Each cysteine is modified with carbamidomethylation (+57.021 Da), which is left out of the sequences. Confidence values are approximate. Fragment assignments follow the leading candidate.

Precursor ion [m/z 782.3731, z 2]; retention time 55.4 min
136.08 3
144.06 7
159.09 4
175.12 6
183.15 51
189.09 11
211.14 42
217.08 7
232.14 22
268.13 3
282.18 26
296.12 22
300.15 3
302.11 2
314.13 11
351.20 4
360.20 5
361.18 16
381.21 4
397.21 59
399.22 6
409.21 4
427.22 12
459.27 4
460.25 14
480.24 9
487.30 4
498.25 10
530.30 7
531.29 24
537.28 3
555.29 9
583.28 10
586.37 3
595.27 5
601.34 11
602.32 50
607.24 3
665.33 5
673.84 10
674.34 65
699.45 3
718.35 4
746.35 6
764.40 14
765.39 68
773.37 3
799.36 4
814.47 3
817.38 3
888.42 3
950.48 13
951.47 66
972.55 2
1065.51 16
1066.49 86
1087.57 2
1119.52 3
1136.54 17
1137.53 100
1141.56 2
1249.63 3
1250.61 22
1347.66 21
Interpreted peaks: y1 +R 175.12 | y2 +G 232.14 | y3 +Q[+0.9840] 361.18 | y4 +V 460.25 | y5 +A 531.29 | y6 +A 602.32 | y7 +Y 765.39 | y8 +W 951.47 | y9 +D 1066.49 | y10 +A 1137.53 | y11 +L 1250.61 | y12 +P 1347.66 | y12 2+ 674.34 | b2 +DT 217.08 | b3 +P 314.13 | b4 +L 427.22 | b5 +A 498.25 | b7 +DW 799.36 | y10-H2O 1119.52 | y12-H2O 2+ 665.33 | b3-H2O 296.12 | b4-H2O 409.21 | b5-H2O 480.24 | b6-H2O 595.27 | a2 189.09 | a4 399.22 | parent-H2O 2+ 773.37 | int PL-CO 183.15 | int PL 211.14 | int PLA 282.18 | int LAD 300.15 | int DW 302.11 | int PLAD 397.21 | int PLADW 583.28 | int PLADWY 746.35 | immonium Y 136.08 | immonium W 159.09
Candidate: DTPLADWYAAVQ[+0.9840]GR
Confidence: almost certain
Elemental formula: C70H102N18O23; Calculated monoisotopic mass: 1562.7365 Da; Error: -3.1 ppm; Bonds covered: 12 of 13

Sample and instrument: Organism of origin: Homo sapiens. Digested with trypsin. Fragmented using HCD.